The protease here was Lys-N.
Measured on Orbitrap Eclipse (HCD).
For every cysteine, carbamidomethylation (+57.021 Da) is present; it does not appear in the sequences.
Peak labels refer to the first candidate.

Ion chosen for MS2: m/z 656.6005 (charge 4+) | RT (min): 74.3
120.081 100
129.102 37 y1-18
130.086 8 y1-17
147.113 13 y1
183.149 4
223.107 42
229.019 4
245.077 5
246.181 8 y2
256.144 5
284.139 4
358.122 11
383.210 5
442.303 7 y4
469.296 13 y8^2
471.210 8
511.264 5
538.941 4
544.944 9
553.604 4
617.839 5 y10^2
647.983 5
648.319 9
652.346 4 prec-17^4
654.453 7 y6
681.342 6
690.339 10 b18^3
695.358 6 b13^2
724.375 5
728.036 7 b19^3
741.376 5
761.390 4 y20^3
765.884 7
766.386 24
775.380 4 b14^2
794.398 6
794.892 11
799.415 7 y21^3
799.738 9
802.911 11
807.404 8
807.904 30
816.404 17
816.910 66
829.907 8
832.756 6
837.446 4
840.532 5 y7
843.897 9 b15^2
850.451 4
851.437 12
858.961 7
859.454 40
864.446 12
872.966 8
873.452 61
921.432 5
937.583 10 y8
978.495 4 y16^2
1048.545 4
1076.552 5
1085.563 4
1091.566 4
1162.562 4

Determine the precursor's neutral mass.
Evaluating 4 × (m/z − 1.00728) gives 2622.373 Da.

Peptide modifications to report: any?
Modifications to report: none.

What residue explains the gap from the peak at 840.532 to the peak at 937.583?
The separation is 97.051, consistent with proline (P) at residue mass 97.053.

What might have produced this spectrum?
KVNLGVGAYRTDDCHPWVLPVVK
Est. probability: 99%

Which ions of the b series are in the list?
b13, b14, b15, b18 and b19.

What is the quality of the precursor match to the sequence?
Calc. m/z 656.6008, error -0.4 ppm.

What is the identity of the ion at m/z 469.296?
What appears at m/z 469.296 is y8^2, namely the last 8 residues (PWVLPVVK), charge 2+.

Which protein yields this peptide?
Aspartate aminotransferase, cytoplasmic (GOT1, P17174), residues 33 to 55.